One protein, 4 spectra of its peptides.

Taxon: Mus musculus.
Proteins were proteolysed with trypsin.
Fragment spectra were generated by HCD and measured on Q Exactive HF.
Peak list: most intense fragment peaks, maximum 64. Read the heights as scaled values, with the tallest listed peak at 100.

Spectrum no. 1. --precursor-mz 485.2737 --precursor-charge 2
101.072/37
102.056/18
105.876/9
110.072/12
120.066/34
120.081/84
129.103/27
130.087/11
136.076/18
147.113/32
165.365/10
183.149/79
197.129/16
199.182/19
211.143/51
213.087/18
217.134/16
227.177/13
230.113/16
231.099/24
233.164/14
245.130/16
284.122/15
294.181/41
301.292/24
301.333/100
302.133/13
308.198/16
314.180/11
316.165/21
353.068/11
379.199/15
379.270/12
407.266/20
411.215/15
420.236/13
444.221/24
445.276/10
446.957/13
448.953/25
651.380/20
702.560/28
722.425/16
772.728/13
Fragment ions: 101.072 = imm. Q | 102.056 = y1-H2O | 120.066 = y1 | 120.081 = imm. F | 183.149 = a2 | 211.143 = b2 | 230.113 = y2-H2O | 231.099 = y2-NH3 | 294.181 = PPV internal | 302.133 = y3-NH3 | 308.198 = b3 | 316.165 = PFA internal | 379.270 = a4 | 407.266 = b4 | 722.425 = b7
Proposed peptide: LPPVPFAQT (99%)

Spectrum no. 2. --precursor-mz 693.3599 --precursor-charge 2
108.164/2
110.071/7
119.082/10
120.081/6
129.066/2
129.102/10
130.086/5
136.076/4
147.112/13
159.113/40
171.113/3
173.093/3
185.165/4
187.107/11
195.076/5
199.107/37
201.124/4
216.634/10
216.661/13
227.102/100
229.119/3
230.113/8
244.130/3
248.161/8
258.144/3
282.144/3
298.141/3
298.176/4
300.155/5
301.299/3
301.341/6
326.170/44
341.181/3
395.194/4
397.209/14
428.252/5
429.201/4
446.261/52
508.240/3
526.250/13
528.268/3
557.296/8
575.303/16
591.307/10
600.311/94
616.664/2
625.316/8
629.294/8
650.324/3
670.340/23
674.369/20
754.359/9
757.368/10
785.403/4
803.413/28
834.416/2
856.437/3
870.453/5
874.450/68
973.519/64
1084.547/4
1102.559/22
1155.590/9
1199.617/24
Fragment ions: 129.102 = y1-H2O | 130.086 = y1-NH3 | 147.112 = y1 | 159.113 = a2 | 171.113 = VA internal | 187.107 = b2 | 199.107 = PT internal | 201.124 = EV-CO internal | 227.102 = PE internal | 229.119 = EV internal | 248.161 = y2 | 282.144 = EVA-H2O internal | 300.155 = EVA internal | 326.170 = VPE internal | 395.194 = b4-H2O | 397.209 = PEVA internal | 428.252 = y4-H2O | 446.261 = y4 | 526.250 = PEVAE internal | 557.296 = y5-H2O | 575.303 = y5 | 591.307 = y11-H2O^2+ | 600.311 = y11^2+ | 625.316 = PEVAEV internal | 674.369 = y6 | 785.403 = y7-H2O | 803.413 = y7 | 856.437 = y8-H2O | 874.450 = y8 | 973.519 = y9 | 1084.547 = y10-H2O | 1102.559 = y10 | 1199.617 = y11
Proposed peptide: SVPEVAEVEPTTK (99%)

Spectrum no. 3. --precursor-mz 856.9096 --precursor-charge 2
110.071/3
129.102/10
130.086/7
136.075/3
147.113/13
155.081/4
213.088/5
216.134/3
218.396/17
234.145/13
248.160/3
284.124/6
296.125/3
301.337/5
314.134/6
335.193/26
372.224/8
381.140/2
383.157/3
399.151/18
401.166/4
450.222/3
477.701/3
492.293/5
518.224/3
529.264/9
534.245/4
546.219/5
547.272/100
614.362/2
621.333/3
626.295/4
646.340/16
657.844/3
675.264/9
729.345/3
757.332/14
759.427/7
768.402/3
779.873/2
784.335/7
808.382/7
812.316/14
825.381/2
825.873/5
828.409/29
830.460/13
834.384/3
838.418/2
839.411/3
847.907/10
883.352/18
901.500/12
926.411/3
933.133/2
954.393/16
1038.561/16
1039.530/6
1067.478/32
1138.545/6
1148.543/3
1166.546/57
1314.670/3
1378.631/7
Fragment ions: 110.071 = imm. H | 129.102 = y1-H2O | 130.086 = y1-NH3 | 147.113 = y1 | 155.081 = b2 | 213.088 = PD internal | 216.134 = y2-H2O | 234.145 = y2 | 284.124 = b3 | 296.125 = PDT-H2O internal | 314.134 = PDT internal | 335.193 = y3 | 381.140 = b4-H2O | 399.151 = b4 | 401.166 = PDTS internal | 450.222 = y4 | 477.701 = b9^2+ | 518.224 = a5 | 529.264 = y5-H2O | 534.245 = b10^2+ | 546.219 = b5 | 547.272 = y5 | 646.340 = y6 | 657.844 = y12^2+ | 675.264 = b6 | 759.427 = y7 | 779.873 = y14^2+ | 808.382 = y15^2+ | 812.316 = b7 | 830.460 = y8 | 847.907 = precursor-H2O^2+ | 883.352 = b8 | 901.500 = y9 | 954.393 = b9 | 1038.561 = y10 | 1067.478 = b10 | 1138.545 = a11 | 1148.543 = b11-H2O | 1166.546 = b11 | 1314.670 = y12 | 1378.631 = b13
Proposed peptide: PGEDFEHAALVPDTSK (99%)

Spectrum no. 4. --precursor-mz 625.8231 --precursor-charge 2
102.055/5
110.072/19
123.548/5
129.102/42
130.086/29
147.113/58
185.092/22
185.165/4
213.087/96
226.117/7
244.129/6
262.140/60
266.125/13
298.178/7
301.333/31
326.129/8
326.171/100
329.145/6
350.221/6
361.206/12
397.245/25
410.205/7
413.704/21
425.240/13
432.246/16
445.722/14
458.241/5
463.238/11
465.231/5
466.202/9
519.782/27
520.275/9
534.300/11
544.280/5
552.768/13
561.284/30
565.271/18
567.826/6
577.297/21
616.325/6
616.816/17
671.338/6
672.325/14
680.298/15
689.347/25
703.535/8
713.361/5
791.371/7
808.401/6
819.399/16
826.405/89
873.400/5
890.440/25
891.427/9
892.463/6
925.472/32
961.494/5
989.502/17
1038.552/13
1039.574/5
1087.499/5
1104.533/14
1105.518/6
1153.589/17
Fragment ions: 102.055 = imm. E | 110.072 = imm. H | 129.102 = y1-H2O | 130.086 = y1-NH3 | 147.113 = y1 | 185.092 = a2 | 213.087 = b2 | 244.129 = y2-H2O | 262.140 = y2 | 266.125 = HQ internal | 298.178 = a3 | 326.171 = b3 | 329.145 = QEA internal | 350.221 = LVH internal | 361.206 = y3 | 397.245 = a4 | 410.205 = b7^2+ | 413.704 = y7^2+ | 425.240 = b4 | 432.246 = y4 | 445.722 = b8^2+ | 463.238 = y8^2+ | 466.202 = HQEA internal | 519.782 = y9^2+ | 552.768 = b10^2+ | 561.284 = y5 | 577.297 = y10^2+ | 616.816 = precursor-H2O^2+ | 671.338 = y6-H2O | 672.325 = y6-NH3 | 689.347 = y6 | 808.401 = y7-H2O | 819.399 = b7 | 826.405 = y7 | 873.400 = b8-NH3 | 890.440 = b8 | 925.472 = y8 | 989.502 = b9 | 1038.552 = y9 | 1087.499 = b10-NH3 | 1104.533 = b10 | 1153.589 = y10
Proposed peptide: PDLVHQEAVDK (99%)

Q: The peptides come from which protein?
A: Microtubule-associated protein 2 (Map2, P20357).